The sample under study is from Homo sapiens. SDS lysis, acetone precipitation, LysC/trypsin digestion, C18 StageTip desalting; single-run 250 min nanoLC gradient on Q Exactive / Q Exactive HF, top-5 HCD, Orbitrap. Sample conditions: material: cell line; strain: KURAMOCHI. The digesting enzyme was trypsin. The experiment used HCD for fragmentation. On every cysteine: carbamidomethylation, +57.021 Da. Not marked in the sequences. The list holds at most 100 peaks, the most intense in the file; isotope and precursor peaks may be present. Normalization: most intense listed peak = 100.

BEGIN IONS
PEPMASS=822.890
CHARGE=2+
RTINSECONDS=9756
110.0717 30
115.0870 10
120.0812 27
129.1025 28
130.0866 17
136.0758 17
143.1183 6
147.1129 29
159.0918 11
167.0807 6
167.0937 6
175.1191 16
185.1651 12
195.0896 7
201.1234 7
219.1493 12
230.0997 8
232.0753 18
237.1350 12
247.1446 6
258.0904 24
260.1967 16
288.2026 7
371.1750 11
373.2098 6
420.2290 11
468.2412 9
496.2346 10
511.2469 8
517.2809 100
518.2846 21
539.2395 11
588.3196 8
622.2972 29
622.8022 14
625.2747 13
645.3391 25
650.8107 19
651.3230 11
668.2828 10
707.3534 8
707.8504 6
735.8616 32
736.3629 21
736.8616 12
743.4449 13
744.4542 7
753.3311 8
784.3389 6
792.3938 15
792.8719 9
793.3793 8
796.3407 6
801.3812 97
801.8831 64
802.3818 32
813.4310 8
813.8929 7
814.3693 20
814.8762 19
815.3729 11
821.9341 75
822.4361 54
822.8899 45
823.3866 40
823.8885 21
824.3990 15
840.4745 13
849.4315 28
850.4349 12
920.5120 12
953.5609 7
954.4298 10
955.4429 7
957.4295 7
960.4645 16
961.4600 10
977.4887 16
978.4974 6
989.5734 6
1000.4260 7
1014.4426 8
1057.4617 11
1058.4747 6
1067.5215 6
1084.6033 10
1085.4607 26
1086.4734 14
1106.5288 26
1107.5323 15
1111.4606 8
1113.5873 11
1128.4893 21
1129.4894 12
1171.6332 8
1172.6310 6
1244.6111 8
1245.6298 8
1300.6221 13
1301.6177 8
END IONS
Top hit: [Carbamyl]-MGLGHEQGFGAPCLK
How sure: very high
Elemental formula: C70H109N21O21S2
Calculated monoisotopic mass: 1643.7548 Da
Bonds covered: 13 of 14
Protein: Testin (TES, Q9UGI8)
Peak labels: 147.1129 [y1] | 260.1967 [y2] | 420.2290 [y3] | 517.2809 [y4] | 588.3196 [y5] | 645.3391 [y6] | 849.4315 [y8] | 977.4887 [y9] | 1106.5288 [y10] | 622.2972 [y11 2+] | 1300.6221 [y12] | 650.8107 [y12 2+] | 707.3534 [y13 2+] | 735.8616 [y14 2+] | 232.0753 [b2] | 539.2395 [b5] | 668.2828 [b6] | 796.3407 [b7] | 1000.4260 [b9] | 1057.4617 [b10] | 1128.4893 [b11] | 129.1025 [y1-H2O] | 130.0866 [y1-NH3] | 960.4645 [y9-NH3] | 1111.4606 [b11-NH3] | 511.2469 [a5] | 814.3693 [prec-NH3 2+] | 822.8899 [prec 2+] | 167.0937 [int GH-CO] | 195.0896 [int GH] | 258.0904 [int PC] | 371.1750 [int PCL] | 110.0717 [imm. H] | 120.0812 [imm. F] | 518.2846 [y4 isotope] | 622.8022 [y11 2+ isotope] | 707.8504 [y13 2+ isotope] | 736.3629 [y14 2+ isotope] | 736.8616 [y14 2+ 2nd isotope] | 814.8762 [prec-NH3 2+ isotope] | 815.3729 [prec-NH3 2+ 2nd isotope] | 823.3866 [prec 2+ isotope] | 823.8885 [prec 2+ 2nd isotope] | 850.4349 [y8 isotope] | 961.4600 [y9-NH3 isotope] | 978.4974 [y9 isotope] | 1107.5323 [y10 isotope] | 1129.4894 [b11 isotope] | 1301.6177 [y12 isotope]